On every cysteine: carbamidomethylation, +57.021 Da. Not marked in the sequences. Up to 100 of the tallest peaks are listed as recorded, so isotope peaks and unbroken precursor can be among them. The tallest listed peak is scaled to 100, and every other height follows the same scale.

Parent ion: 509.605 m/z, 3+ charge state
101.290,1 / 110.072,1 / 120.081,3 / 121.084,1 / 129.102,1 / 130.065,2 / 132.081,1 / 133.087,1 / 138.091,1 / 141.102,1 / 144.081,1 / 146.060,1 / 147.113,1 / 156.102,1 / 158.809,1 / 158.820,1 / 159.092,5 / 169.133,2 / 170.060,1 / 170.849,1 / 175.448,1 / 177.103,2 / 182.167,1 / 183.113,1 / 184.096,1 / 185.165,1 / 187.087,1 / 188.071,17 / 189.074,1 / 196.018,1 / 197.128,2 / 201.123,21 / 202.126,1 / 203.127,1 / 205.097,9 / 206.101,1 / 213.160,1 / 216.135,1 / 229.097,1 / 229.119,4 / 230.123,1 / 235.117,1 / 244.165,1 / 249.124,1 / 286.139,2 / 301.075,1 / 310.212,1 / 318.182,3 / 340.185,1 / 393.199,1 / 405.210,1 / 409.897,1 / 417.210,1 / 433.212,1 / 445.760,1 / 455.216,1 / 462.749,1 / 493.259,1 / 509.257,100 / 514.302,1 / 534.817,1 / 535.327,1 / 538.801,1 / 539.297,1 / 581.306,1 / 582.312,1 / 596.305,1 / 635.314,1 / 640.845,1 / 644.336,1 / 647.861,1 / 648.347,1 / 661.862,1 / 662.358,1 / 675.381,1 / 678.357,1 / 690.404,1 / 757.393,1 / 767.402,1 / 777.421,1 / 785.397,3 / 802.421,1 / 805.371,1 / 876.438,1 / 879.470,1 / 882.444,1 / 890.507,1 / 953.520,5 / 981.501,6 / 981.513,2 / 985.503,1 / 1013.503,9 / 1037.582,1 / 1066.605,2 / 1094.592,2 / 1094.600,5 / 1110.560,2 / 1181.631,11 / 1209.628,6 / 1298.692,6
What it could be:
- DLGFSKLDHPVLW | confident, 99%
Theoretical neutral mass: 1525.7929 Da; Share of listed intensity explained: 39%; Cleavages seen: 9 of 12; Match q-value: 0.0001; Protein match: Oxysterol-binding protein-related protein 3 (OSBPL3, Q9H4L5); Taxon: Homo sapiens; Order not shown by the fragments: D1-L2, S5-K6, L7-D8
Interpreted peaks:
110.072: imm(H)
120.081: imm(F)
121.084: imm(F) isotope
159.092: imm(W)
169.133: internal PV-CO
185.165: internal VL-CO
187.087: y1-H2O
197.128: internal PV
201.123: a2
202.126: a2 isotope
203.127: a2 2nd isotope
205.097: y1
206.101: y1 isotope
213.160: internal VL
216.135: internal SK
229.119: b2
230.123: b2 isotope
235.117: internal HP
286.139: b3
310.212: internal PVL
318.182: y2
433.212: b4
514.302: y4
538.801: y9-H2O 2+
539.297: y9-NH3 2+
640.845: y11-H2O 2+
661.862: b12 2+
662.358: b12 2+ isotope
876.438: b8
879.470: y7
1013.503: b9
1094.600: y9
1110.560: b10
1181.631: a11
1209.628: b11
1298.692: y11

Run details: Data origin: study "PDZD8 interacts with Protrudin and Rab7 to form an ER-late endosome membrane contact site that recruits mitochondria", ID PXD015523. The sample is from Homo sapiens. Sample conditions: strain: HCT116; material: cells; treatment: DSP crosslinking; extract: immunoprecipitation, on-bead tryptic digest. Protein digestion was performed with trypsin. The instrument was Q Exactive Plus. Note that fragments of known charge are reported as if singly charged.